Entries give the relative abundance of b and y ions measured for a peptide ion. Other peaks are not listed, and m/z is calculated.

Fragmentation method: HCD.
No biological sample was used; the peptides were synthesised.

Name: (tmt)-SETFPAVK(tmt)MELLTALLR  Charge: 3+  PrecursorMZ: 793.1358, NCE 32
175.1190 75 y1
446.2448 25 b2
547.2925 25 b3
659.8922 50 b8^2
694.3609 75 b4
708.9442 25 y10^2
725.4124 25 b9^2
789.9337 75 b10^2
799.5400 25 y7
842.5233 100 y13^2
846.4758 50 b11^2
903.0178 25 b12^2
953.5416 25 b13^2
966.5813 25 y15^2
989.0602 50 b14^2
1045.6022 50 b15^2
1059.6230 25 y9
1102.1443 25 b16^2

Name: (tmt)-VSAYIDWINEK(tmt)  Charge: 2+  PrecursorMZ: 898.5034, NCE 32
329.2386 50 b1
376.2757 44 y1
416.2707 26 b2
487.3078 35 b3
505.3183 16 y2
619.3613 46 y3
650.3711 48 b4
732.4453 22 y4
763.4551 27 b5
878.4821 100 b6
918.5247 82 y5
1033.5516 37 y6
1064.5614 24 b7
1146.6356 20 y7
1177.6455 19 b8
1291.6884 7 b9
1309.6990 19 y8
1380.7361 10 y9
1420.7310 11 b10
1467.7681 36 y10

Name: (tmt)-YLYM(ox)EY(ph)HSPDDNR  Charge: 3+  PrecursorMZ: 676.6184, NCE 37
175.1190 22 y1
289.1619 100 y2
308.6379 2 y5^2
393.2336 21 b1
404.1888 27 y3
420.6834 8 y7^2
506.3176 32 b2
519.2158 6 y4
542.1982 6 y8^2
606.7195 3 y9^2
616.2686 75 y5
663.2774 4 b7^2
669.3809 42 b3
680.2372 2 y10^2
703.3005 57 y6
706.7934 3 b8^2
816.4163 7 b4
840.3595 16 y7
870.3467 2 b11^2
945.4589 15 b5
1083.3892 2 y8
1188.4885 6 b6

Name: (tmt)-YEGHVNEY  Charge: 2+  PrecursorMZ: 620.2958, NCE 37
182.0812 3 y1
311.1237 1 y2
358.6819 100 b4^2
393.2336 7 b1
408.2161 14 b5^2
425.1667 1 y3
465.2375 32 b6^2
522.2761 19 b2
529.7589 10 b7^2
579.2976 82 b3
716.3565 60 b4
815.4249 6 b5
929.4678 1 b6

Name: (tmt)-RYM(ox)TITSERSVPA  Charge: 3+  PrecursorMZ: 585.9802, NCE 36
187.1077 100 y2
193.6393 8 b1^2
275.1710 3 b2^2
286.1761 2 y3
348.6887 3 b3^2
386.2713 3 b1
399.2125 4 b4^2
455.7545 2 b5^2
506.2784 4 b6^2
529.3093 10 y5
614.3157 8 b8^2
658.3519 5 y6
692.3662 2 b9^2
696.3701 5 b3
735.8823 6 b10^2
745.3839 34 y7
785.4164 5 b11^2
846.4316 42 y8
959.5156 16 y9
1060.5634 5 y10

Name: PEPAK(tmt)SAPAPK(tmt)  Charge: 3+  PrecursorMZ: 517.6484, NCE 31
227.1026 39 b2
237.1679 6 y2^2
321.2128 16 y4^2
324.1554 2 b3
356.7314 1 y5^2
376.2757 6 y1
376.7289 15 b5^2
395.1925 2 b4
420.2448 6 b6^2
455.7634 50 b7^2
473.3285 58 y2
504.2898 3 b8^2
539.8083 5 b9^2
544.3656 7 y3
578.8763 7 y7^2
614.3949 4 y8^2
641.4184 100 y4
662.9213 77 y9^2
712.4555 5 y5
727.4426 4 y10^2
799.4875 5 y6
910.5195 5 b7

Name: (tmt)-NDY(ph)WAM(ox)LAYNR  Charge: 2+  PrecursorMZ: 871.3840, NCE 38
175.1190 56 y1
289.1619 19 y2
344.2131 39 b1
392.1945 3 y6^2
452.2252 24 y3
459.2401 100 b2
523.2623 30 y4
636.3464 23 y5
702.2697 29 b3
783.3818 2 y6
854.4189 2 y7
888.3491 24 b4
959.3862 35 b5
1040.4982 2 y8
1106.4215 5 b6
1290.5427 2 b8